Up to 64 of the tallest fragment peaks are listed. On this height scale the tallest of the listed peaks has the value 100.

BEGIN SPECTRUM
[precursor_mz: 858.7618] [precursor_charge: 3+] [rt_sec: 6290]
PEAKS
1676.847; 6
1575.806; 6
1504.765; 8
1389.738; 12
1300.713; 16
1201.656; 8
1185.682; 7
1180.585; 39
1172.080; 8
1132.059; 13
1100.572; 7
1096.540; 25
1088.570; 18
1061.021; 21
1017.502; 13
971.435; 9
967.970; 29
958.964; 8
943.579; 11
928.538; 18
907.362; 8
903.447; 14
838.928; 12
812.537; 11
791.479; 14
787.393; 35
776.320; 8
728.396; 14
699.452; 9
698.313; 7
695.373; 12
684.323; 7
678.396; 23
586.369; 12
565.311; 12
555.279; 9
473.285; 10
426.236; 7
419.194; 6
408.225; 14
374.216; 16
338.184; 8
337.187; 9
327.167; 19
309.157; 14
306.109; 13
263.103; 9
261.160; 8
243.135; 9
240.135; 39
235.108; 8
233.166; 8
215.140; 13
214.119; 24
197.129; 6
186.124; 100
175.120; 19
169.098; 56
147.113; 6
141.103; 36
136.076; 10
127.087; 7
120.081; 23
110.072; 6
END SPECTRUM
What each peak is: 110.072 is immonium H, 136.076 is immonium Y, 141.103 is internal PA-CO, 169.098 is internal PA, 175.120 is y1, 186.124 is a2, 197.129 is internal VP, 214.119 is b2, 215.140 is internal TL, 240.135 is internal PAA, 327.167 is internal PAAS, 338.184 is y2, 426.236 is internal PAASV, 555.279 is internal PAASVE, 565.311 is y4, 678.396 is y5, 695.373 is y11++, 787.393 is y21+++, 791.479 is y6, 838.928 is y14++, 903.447 is y15++, 928.538 is y7, 958.964 is y16-H2O++, 967.970 is y16++, 1017.502 is y17++, 1061.021 is y18++, 1088.570 is y8, 1096.540 is y19++, 1132.059 is y20++, 1172.080 is y21-NH3++, 1180.585 is y21++, 1201.656 is y9, 1389.738 is y11, 1504.765 is y12, 1575.806 is y13, 1676.847 is y14
First choice: NVPAASVEETADSTLC[Carbamidomethyl]HILNLYR isolated at M+1
Probability: 90%
Elemental formula: C110H177N31O38S
Calculated monoisotopic mass: 2572.2592 Da
Explained intensity: 71%
From protein: C-terminal-binding protein 1 (CTBP1, Q13363)
Residues: 119-141
Organism: Homo sapiens
Observed mass: 2573.264 Da (M+1 peak)

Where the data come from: The sample analysed here came from Homo sapiens. Sample details: material: bladder tissue; method: LC-MS/MS, Q Exactive HF. Fragmentation technique: HCD.